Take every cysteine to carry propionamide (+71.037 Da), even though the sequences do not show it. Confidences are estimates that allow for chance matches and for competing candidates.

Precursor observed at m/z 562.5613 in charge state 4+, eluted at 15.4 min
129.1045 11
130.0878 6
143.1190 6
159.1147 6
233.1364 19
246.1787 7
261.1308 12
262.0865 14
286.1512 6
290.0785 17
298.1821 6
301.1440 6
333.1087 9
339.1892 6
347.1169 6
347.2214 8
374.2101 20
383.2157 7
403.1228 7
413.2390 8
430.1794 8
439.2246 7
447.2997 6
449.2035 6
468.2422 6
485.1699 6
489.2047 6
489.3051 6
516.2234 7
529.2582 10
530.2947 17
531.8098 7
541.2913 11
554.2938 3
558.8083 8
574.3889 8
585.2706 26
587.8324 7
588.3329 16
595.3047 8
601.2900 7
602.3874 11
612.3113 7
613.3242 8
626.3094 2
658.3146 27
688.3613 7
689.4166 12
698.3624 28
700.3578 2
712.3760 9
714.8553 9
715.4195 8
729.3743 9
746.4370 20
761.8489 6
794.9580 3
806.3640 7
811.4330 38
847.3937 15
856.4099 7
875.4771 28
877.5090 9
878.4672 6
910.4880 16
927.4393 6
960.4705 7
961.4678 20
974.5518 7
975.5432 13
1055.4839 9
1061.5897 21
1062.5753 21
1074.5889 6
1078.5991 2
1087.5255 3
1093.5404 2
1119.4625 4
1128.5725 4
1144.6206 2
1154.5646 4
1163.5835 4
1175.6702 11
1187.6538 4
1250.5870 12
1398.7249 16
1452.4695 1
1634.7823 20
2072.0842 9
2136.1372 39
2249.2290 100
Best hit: IGNM[Oxidation]TKPTTIISVEGDKVTVK (prob. 0.90)
Chemical formula: C97H171N25O33S
Precursor mass error: -1.4 ppm
Matched intensity: 13%
Bond coverage: 10 of 20
Protein's organism: Dicentrarchus labrax
Precursor neutral mass: 2246.216 Da
Order not fixed by the main ion series: I1-T9, K17-V18, V20-K21
Peak identities: 246.1787 = y2; 347.2214 = y3; 574.3889 = y5; 689.4166 = y6; 746.4370 = y7; 875.4771 = y8; 974.5518 = y9; 1061.5897 = y10; 587.8324 = y11^2+; 960.4705 = b9; 130.0878 = y1-NH3; 143.1190 = a2

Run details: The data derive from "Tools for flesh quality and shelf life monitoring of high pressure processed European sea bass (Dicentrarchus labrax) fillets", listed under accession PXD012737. Species of origin: Dicentrarchus labrax. The study tests how high pressure processing (600 MPa, 25 °C, 5 min) affects the quality and shelf life of European sea bass fillets stored at 2 °C, compared with unprocessed control fillets. Label-free SWATH-MS proteomics was run on pooled myofibrillar and sarcoplasmic protein extracts from control and processed fillets after short-term and long-term storage. Myofibrillar (Tris/DTT/SDS) or sarcoplasmic (Tris) muscle extracts, acrylamide alkylation, short-GeLC in-gel trypsin digestion, C18 cleanup; nanoLC ChromXP C18 45 min gradient, TripleTOF 5600, IDA library of pooled mixture then SWATH per pool. Conditions of this sample: run type: pooled QC. Enzyme: trypsin. MS/MS acquired on TripleTOF 5600.